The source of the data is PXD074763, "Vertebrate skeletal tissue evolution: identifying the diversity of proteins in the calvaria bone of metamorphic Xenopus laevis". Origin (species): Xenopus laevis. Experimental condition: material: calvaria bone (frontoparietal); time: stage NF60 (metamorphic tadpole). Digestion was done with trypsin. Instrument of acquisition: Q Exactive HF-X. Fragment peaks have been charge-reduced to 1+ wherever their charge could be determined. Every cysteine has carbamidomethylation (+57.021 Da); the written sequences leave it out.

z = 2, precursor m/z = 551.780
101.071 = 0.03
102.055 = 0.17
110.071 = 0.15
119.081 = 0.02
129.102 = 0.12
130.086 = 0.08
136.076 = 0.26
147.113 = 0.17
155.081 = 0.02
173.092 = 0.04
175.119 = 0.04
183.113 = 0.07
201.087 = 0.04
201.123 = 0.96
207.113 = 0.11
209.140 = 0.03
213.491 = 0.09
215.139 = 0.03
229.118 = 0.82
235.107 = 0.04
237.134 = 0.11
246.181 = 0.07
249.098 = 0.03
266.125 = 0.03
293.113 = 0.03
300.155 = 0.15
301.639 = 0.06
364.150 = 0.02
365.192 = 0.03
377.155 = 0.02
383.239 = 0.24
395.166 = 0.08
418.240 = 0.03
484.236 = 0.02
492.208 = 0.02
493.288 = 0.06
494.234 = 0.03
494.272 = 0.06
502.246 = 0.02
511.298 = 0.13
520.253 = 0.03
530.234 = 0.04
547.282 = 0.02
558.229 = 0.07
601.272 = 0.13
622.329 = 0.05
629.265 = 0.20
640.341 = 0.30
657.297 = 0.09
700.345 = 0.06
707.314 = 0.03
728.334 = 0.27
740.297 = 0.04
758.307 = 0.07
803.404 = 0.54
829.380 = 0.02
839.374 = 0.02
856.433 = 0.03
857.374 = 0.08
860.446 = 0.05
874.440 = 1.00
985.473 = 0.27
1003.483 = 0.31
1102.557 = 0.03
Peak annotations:
147.113: y_1
246.181: y_2
383.239: y_3
511.298: y_4
640.341: y_5
803.404: y_6
874.440: y_7
1003.483: y_8
502.246: y_8^2+
229.118: b_2
300.155: b_3
857.374: b_7
129.102: y_1-H2O
130.086: y_1-NH3
493.288: y_4-H2O
494.272: y_4-NH3
622.329: y_5-H2O
856.433: y_7-H2O
985.473: y_8-H2O
839.374: b_7-H2O
201.123: a_2
829.380: a_7
1102.557: precursor
173.092: int. EA-CO
201.087: int. EA
207.113: int. AY-CO
209.140: int. HV-CO
235.107: int. AY
237.134: int. HV
266.125: int. QH
293.113: int. YE
364.150: int. EAY
365.192: int. QHV
377.155: int. EQH-H2O
395.166: int. EQH
492.208: int. AYEQ
494.234: int. EQHV
558.229: int. YEQH
101.071: imm(Q)
102.055: imm(E)
110.071: imm(H)
136.076: imm(Y)
Candidate peptides: {"VEAYEQHVK": 0.99}
Elemental formula: C49H75N13O16; Theoretical neutral mass: 1101.5455 Da; Matched intensity: 83%; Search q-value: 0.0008; Specificity: one end was not made by the enzyme; Residues whose order the peaks leave open: none